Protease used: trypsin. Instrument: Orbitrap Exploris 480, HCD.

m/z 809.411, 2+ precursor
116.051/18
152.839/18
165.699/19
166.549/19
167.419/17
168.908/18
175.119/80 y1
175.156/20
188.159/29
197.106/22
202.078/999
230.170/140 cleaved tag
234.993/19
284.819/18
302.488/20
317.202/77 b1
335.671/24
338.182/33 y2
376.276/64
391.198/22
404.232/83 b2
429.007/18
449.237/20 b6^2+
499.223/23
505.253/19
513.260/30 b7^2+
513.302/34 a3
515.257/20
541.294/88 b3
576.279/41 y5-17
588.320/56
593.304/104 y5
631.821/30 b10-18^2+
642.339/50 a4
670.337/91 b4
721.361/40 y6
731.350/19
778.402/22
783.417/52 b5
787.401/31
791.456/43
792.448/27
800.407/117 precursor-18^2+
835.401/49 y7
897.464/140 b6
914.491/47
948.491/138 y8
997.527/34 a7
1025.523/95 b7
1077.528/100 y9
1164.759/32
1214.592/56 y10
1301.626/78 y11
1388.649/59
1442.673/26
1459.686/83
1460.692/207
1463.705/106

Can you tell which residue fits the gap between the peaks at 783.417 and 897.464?
The gap is 114.047, which matches asparagine (N), residue mass 114.043.

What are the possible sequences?
(+229.16)-SSHELNQPGTYR
P(correct): 99%
Competing matches: -

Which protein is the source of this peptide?
Isoleucine--tRNA ligase (ileS, A0AAD0YX32, Chryseobacterium indologenes), residues 191 to 202.